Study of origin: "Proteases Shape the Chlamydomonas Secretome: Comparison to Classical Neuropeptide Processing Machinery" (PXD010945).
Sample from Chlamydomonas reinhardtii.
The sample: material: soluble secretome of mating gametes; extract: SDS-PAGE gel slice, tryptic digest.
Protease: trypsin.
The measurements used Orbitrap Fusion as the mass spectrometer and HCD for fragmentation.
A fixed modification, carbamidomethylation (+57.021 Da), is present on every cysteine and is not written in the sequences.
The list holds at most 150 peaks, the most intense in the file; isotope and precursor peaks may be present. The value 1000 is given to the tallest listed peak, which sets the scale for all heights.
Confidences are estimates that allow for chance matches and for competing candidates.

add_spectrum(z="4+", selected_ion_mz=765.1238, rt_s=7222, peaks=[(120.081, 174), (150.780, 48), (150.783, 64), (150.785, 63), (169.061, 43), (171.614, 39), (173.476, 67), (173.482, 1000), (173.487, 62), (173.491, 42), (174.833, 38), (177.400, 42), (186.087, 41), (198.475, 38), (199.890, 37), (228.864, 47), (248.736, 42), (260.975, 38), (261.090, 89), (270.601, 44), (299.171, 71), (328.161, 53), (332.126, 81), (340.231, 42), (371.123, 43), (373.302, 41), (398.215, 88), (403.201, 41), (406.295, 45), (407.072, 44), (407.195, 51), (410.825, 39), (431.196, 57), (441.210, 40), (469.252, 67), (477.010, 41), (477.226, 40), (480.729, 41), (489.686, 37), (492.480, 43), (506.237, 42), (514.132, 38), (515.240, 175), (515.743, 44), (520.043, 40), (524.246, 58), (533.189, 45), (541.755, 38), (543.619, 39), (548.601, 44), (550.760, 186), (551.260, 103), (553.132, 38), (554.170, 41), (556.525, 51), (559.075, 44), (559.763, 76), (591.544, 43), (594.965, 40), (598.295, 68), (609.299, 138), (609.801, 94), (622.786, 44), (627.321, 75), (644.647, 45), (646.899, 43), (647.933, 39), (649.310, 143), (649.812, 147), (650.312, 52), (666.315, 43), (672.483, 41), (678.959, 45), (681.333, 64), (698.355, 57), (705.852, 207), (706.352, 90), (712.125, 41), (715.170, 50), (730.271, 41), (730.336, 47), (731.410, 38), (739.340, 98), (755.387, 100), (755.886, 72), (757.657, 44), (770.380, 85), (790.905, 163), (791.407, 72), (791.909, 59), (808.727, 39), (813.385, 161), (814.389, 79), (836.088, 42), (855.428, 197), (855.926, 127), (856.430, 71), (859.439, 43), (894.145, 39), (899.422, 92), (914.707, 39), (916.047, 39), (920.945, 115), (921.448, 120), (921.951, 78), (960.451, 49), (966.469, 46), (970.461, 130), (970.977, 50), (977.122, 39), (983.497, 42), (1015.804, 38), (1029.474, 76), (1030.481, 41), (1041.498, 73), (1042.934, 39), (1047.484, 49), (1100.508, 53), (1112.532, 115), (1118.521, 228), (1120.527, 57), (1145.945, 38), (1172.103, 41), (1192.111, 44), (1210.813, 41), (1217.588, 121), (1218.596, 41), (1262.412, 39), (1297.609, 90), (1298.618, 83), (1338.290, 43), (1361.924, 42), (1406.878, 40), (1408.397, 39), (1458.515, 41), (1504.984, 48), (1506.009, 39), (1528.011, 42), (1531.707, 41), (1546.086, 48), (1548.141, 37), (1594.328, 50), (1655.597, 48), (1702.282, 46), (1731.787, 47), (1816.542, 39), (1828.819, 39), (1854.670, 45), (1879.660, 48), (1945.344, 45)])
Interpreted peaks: {"398.215": "y3 +HNK", "469.252": "y4 +A", "598.295": "y5 +E", "770.380": "y7 +AT", "899.422": "y8 +E", "970.461": "y9 +A", "1041.498": "y10 +A", "1112.532": "y11 +A", "1297.609": "y13 +GQ", "649.310": "y13++", "705.852": "y14++ +L", "755.387": "y15++ +V", "790.905": "y16++ +A", "855.428": "y17++ +E", "920.945": "y18++ +M", "627.321": "b6", "698.355": "b7 +A", "813.385": "b8 +D", "407.195": "b8++", "960.451": "b9 +F", "480.729": "b9++", "1047.484": "b10 +S", "524.246": "b10++", "1118.521": "b11 +A", "559.763": "b11++", "1217.588": "b12 +V", "609.299": "b12++", "739.340": "b14++ +ME", "441.210": "y8-H2O++", "681.333": "b7-NH3", "1029.474": "b10-H2O", "515.240": "b10-H2O++", "1100.508": "b11-H2O", "550.760": "b11-H2O++", "730.336": "b14-H2O++", "186.087": "internal QG", "261.090": "internal ME", "299.171": "internal QGL", "328.161": "internal GQAA", "332.126": "internal MEA", "431.196": "internal AVME", "120.081": "Imm-F", "515.743": "b10-H2O++ isotope", "551.260": "b11-H2O++ isotope", "609.801": "b12++ isotope", "649.812": "y13++ isotope", "650.312": "y13++ 2nd isotope", "706.352": "y14++ isotope", "755.886": "y15++ isotope", "791.407": "y16++ isotope", "791.909": "y16++ 2nd isotope", "814.389": "b8 isotope", "855.926": "y17++ isotope", "856.430": "y17++ 2nd isotope", "921.448": "y18++ isotope", "921.951": "y18++ 2nd isotope", "1030.481": "b10-H2O isotope", "1218.596": "b12 isotope", "1298.618": "y13 isotope"}
Proposed peptides:
* RQGLGDADFSAVMEAVLGQAAAEATEAHNK [99%]
PTMs: none | Calculated monoisotopic mass: 3056.4622 Da | Precursor mass error: +1.3 ppm | Matched intensity: 53% | Protein: 2-hydroxy-3-oxopropionate reductase (CHLRE_06g278148v5, A0A2K3DP15) | Precursor neutral mass: 3056.466 Da | Order not fixed by the main ion series: R1-D6, G18-Q19, A24-T25, H28-K30